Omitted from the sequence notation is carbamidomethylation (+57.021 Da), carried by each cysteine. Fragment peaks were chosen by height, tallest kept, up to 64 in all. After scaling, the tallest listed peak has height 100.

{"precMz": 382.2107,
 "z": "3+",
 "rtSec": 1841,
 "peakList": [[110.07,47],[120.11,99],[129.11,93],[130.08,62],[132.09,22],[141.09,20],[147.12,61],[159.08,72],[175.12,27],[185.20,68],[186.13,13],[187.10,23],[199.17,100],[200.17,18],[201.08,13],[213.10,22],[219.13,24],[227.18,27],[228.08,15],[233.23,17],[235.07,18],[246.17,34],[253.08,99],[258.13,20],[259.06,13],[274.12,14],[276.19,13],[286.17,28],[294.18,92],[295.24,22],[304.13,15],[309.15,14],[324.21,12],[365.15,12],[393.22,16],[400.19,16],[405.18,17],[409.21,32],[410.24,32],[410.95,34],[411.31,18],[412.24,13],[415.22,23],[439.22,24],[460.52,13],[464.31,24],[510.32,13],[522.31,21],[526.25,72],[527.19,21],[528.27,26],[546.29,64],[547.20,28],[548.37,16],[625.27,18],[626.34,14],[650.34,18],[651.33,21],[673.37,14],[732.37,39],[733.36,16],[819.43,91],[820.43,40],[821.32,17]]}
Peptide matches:
1. LLVSWHDFK (99%)
Elemental formula: C56H81N13O13; Share of listed intensity explained: 47%; Organism: Nitrosopumilus maritimus; Precursor neutral mass: 1143.610 Da; Order not shown by the fragments: none
Labelled peaks: imm H 110.07; imm F 120.11; y1-H2O 129.11; y1 147.12; imm W 159.08; a2 199.17; b2 227.18; y4^2 or y6^3 274.12; y2-H2O 276.19; y2 294.18; y3 409.21; y6^2 410.24; y4 546.29; y4 isotope 547.20; y5 732.37; y5 isotope 733.36; y6 819.43; y6 isotope 820.43

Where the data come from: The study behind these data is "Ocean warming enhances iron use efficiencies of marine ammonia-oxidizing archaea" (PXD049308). Sample from Nitrosopumilus maritimus SCM1. Sample conditions: strain: SCM1; material: whole cells; medium: trace metal clean medium with 1 mM ammonia. Digestion: trypsin. Measured on Orbitrap Fusion. The fragment scans are low resolution (about ±0.5 m/z).